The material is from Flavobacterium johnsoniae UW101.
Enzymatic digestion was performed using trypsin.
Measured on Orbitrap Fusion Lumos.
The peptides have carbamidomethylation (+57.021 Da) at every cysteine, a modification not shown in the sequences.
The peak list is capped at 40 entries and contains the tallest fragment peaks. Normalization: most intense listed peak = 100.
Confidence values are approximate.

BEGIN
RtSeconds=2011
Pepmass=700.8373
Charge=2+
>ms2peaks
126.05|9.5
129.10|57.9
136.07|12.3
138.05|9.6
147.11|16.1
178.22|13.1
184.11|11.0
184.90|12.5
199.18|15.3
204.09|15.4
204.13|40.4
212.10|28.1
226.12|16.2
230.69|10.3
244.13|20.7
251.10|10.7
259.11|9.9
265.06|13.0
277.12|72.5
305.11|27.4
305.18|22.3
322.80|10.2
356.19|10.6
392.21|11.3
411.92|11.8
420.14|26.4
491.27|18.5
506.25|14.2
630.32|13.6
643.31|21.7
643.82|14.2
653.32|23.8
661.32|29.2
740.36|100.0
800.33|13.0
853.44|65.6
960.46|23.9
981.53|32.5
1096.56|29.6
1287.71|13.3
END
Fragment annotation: 147.11: y1 | 204.13: y2 | 305.18: y3 | 392.21: y4 | 506.25: y5 | 653.32: y6 | 740.36: y7 | 853.44: y8 | 981.53: y9 | 491.27: y9^2 | 1096.56: y10 | 630.32: y11^2 | 305.11: b2 | 420.14: b3 | 661.32: b5 | 129.10: y1-H2O | 643.31: b5-H2O | 277.12: a2 | 244.13: internal DK | 136.07: imm. Y
Best candidate: [+26.0157]-DYDKISFNSTGK
Probability: 90%
Competing matches: none in contention
Mods: an acetaldehyde adduct on the N-terminus
Calculated mass: 1399.6620 Da
Error: -1.4 ppm
Share of listed intensity explained: 71%
Backbone bonds with an ion: 11 of 11
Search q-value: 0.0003
From protein: SusC-like TonB-dependent receptor (Fjoh_0736, A5FLZ8)
Position in protein: 564-575